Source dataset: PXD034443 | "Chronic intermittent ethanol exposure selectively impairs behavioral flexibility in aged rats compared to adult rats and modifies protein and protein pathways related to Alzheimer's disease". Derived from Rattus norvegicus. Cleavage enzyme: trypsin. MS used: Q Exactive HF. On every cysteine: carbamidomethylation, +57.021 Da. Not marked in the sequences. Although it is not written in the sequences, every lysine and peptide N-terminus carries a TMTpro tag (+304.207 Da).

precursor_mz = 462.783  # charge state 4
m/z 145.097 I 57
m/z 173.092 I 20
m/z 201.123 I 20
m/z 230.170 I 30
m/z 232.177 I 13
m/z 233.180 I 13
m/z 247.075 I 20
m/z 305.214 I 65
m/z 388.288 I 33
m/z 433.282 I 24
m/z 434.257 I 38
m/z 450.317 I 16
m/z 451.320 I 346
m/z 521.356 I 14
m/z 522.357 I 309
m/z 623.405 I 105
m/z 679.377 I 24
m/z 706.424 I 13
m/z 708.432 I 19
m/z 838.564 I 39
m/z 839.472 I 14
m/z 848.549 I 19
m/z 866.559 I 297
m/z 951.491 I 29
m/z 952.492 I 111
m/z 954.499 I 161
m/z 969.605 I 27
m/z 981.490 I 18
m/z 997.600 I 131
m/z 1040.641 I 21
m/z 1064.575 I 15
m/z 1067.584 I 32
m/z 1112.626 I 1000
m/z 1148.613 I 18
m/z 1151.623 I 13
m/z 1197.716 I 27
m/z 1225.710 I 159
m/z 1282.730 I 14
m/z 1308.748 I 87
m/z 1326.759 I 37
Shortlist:
- EKMDLTAK (confidence 0.99)
Modifications: only the fixed ones
Chemical formula: C63[13C]21H145N13[15N]6O23S
Monoisotopic mass: 1847.1008 Da
Matched intensity: 81%
Observed mass: 1847.103 Da
Residues whose order the peaks leave open: none
Peak assignments: 145.097 is internal TA-28; 173.092 is internal TA; 247.075 is internal MD; 305.214 is tag ion; 434.257 is b1; 451.320 is y1; 522.357 is y2; 623.405 is y3; 679.377 is internal KMD; 838.564 is a2; 848.549 is b2-18; 866.559 is b2; 969.605 is a3; 997.600 is b3; 1112.626 is b4; 1197.716 is a5; 1225.710 is b5; 1308.748 is b6-18; 1326.759 is b6